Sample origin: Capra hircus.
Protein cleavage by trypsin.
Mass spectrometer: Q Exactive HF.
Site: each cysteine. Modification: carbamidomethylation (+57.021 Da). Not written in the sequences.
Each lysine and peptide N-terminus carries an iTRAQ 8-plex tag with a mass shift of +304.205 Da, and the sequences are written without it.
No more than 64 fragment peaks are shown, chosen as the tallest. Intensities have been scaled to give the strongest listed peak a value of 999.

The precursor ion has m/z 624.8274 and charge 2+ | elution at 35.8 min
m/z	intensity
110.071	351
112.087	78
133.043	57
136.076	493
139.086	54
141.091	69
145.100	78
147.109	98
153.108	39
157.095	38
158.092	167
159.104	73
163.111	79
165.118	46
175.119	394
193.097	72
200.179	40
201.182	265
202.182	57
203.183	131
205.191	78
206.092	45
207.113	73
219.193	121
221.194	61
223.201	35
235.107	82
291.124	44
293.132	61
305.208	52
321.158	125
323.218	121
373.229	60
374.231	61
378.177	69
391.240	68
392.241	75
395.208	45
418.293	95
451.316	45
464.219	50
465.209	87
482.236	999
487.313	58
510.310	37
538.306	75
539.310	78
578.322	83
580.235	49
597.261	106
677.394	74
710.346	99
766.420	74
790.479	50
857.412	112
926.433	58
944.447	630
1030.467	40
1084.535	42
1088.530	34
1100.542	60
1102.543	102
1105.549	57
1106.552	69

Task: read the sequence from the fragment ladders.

The precursor is at m/z 624.8274, its charge is 2+, and its neutral mass is 1247.640 Da.

y series, C-terminal end first, starting from the mass of water plus a proton (19.018):
y1 175.119: +156.101 = R
y? 482.236: +307.117 = a gap, perhaps C(+57.02) + F
y? 597.261: +115.025 = D
y? 710.346: +113.085 = L/I
y? 857.412: +147.066 = F
From the final y ion to the full peptide (MH+): 391.24 = S with the terminal +304.21

b fragments, read from the N-terminus, starting with one proton (1.007):
b1 392.241: +391.234 = S with the terminal +304.21
b2 539.310: +147.069 = F

Together the steps give SFLD(307.117 Da)R, with each open stretch written as its mass. Any L could be I.

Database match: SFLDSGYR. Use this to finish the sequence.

307.117: SGY, 307.117 by calculation
Calculated mass 1247.645 Da; observed 1247.640 Da.

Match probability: 0.99
Peak assignments: 112.087 (immonium R-17); 136.076 (immonium Y); 158.092 (y1-17); 175.119 (y1); 321.158 (y2-17); 378.177 (y3-17); 392.241 (b1); 464.219 (y4-18); 465.209 (y4-17); 482.236 (y4); 539.310 (b2); 580.235 (y5-17); 597.261 (y5); 710.346 (y6); 857.412 (y7)